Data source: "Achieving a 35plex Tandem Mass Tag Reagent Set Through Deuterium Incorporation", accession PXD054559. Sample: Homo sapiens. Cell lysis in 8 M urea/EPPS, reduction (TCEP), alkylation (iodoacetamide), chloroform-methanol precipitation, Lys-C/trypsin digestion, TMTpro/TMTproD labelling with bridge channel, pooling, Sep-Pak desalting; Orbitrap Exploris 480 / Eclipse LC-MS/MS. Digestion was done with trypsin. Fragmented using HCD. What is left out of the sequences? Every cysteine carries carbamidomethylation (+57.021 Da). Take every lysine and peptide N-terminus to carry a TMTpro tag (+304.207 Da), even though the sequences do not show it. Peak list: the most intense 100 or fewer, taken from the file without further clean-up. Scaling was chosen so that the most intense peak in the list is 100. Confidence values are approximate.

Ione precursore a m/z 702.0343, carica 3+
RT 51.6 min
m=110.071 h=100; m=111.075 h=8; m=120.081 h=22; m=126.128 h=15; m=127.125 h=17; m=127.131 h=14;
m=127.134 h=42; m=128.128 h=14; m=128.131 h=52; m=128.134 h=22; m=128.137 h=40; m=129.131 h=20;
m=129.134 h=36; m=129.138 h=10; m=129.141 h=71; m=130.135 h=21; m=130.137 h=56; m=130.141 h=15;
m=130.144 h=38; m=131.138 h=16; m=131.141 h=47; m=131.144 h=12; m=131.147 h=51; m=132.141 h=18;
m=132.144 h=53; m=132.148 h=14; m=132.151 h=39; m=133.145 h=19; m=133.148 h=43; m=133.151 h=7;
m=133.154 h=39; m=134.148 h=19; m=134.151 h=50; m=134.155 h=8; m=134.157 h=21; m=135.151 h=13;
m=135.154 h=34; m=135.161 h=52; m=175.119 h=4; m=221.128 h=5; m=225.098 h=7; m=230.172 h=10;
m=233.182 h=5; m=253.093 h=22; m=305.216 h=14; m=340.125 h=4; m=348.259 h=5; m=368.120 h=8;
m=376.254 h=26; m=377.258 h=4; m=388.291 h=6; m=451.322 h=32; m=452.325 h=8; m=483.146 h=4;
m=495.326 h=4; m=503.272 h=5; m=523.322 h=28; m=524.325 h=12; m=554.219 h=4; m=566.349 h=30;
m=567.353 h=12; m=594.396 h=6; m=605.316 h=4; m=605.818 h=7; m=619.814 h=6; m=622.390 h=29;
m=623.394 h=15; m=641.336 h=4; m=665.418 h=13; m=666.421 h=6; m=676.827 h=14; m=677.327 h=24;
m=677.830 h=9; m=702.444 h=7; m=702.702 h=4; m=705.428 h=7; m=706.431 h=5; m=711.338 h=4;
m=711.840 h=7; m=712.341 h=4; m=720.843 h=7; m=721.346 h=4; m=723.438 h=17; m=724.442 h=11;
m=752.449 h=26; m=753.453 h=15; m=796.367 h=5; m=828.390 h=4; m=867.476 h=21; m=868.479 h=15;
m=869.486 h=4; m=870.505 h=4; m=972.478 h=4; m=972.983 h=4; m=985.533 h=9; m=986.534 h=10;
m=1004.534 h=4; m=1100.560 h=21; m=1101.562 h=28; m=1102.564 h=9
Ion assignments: 451.322: y1 | 566.349: y2 | 665.418: y3 | 752.449: y4 | 867.476: y5 | 1004.534: y6 | 376.254: b1 | 523.322: b2 | 622.390: b3 | 723.438: b4 | 870.505: b5 | 985.533: b6 | 1100.560: b7 | 676.827: b9++ | 986.534: y6-H2O | 1101.562: y7-H2O | 705.428: b4-H2O | 711.338: b10-H2O++ | 348.259: a1 | 495.326: a2 | 594.396: a3 | 225.098: DH-CO internal | 253.093: DH internal | 340.125: HDS internal | 368.120: DDH internal | 483.146: DDHD internal | 110.071: Imm-H | 120.081: Imm-F | 305.216: whole tag | 126.128: tag reporter | 127.125: tag reporter | 127.131: tag reporter | 127.134: tag reporter | 128.128: tag reporter | 128.131: tag reporter | 128.134: tag reporter | 128.137: tag reporter | 129.131: tag reporter | 129.134: tag reporter | 129.138: tag reporter | 129.141: tag reporter | 130.135: tag reporter | 130.137: tag reporter | 130.141: tag reporter | 130.144: tag reporter | 131.138: tag reporter | 131.141: tag reporter | 131.144: tag reporter | 131.147: tag reporter | 132.141: tag reporter | 132.144: tag reporter | 132.148: tag reporter | 132.151: tag reporter | 133.145: tag reporter | 133.148: tag reporter | 133.151: tag reporter | 133.154: tag reporter | 134.148: tag reporter | 134.151: tag reporter | 134.155: tag reporter | 134.157: tag reporter | 135.151: tag reporter | 135.154: tag reporter | 135.161: tag reporter | 111.075: Imm-H M+1 | 377.258: b1 M+1 | 452.325: y1 M+1 | 524.325: b2 M+1 | 567.353: y2 M+1 | 623.394: b3 M+1 | 666.421: y3 M+1 | 706.431: b4-H2O M+1 | 724.442: b4 M+1 | 753.453: y4 M+1 | 868.479: y5 M+1 | 869.486: y5 M+2 | 1102.564: y7-H2O M+1
Likeliest peptide: AFVTFDDHDSVDK
Conf.: 0.99
Runners-up: -
Mods: only the fixed ones
Calculated monoisotopic mass: 2103.0770 Da
Error: +1.9 ppm
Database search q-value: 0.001
Precursor neutral mass: 2103.081 Da
Specificity: one end was not made by the enzyme
Residues whose order the peaks leave open: none